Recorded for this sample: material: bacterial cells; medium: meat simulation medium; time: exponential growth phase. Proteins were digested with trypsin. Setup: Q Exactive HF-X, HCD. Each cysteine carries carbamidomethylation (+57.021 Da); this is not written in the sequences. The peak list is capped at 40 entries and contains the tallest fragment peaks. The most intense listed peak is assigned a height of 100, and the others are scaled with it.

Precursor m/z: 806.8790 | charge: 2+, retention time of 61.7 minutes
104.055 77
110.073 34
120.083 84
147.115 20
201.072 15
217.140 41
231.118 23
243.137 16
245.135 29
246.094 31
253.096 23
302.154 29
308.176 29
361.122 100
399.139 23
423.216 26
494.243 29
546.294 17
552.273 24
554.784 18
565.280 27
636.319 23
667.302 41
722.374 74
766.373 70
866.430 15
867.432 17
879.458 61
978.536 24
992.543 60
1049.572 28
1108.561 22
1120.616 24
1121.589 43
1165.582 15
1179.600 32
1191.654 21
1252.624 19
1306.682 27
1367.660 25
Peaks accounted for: {"y1": 147.115, "y4": 552.273, "y5": 667.302, "y6": 766.373, "y7": 879.458, "y8": 992.543, "y9": 1121.589, "y10": 1252.624, "y11": 1367.660, "b2": 246.094, "b3": 361.122, "int EL": 243.137, "imm. M": 104.055, "imm. F": 120.083}
Peptide: MNDMELIVDEFEK, 99%
Mods: none | Formula: C69H109N15O25S2 | Precursor error: +17.0 ppm | Share of listed intensity explained: 49% | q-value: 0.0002 | Protein match: ATP synthase subunit delta (atpH, A0AAW9K4M0) | Protein positions: 88-100 | Species: Carnobacterium maltaromaticum | Precursor neutral mass: 1611.743 Da